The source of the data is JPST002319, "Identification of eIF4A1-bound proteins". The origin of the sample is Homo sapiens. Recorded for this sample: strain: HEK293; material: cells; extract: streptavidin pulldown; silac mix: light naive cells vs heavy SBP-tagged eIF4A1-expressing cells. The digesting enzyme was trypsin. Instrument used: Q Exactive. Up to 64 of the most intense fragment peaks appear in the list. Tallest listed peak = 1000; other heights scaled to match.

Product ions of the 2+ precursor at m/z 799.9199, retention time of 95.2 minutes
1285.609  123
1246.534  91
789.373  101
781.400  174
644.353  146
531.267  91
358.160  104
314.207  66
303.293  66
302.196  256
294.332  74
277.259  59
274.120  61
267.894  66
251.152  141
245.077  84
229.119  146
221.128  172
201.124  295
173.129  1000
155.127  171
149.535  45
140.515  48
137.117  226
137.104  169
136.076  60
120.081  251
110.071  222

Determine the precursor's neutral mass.
1597.825 Da, obtained as 2 × (m/z − 1.00728).

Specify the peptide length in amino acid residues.
13 residues.

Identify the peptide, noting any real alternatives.
* SIIDEFLHINDFK[Label:13C(6)15N(2)] (0.99)

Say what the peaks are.
y1+ 155.127; y2+ 302.196; y4+ 531.267; y5+ 644.353; y6+ 781.400; b2+ 201.124; b3+ 314.207; y1-H2O+ 137.117; a2+ 173.129; int ID 229.119; int DE 245.077; int LH 251.152; int IDE 358.160; Imm-H 110.071; Imm-F 120.081

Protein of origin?
Eukaryotic translation initiation factor 4 gamma 3 (EIF4G3, O43432), residues 1228 to 1240.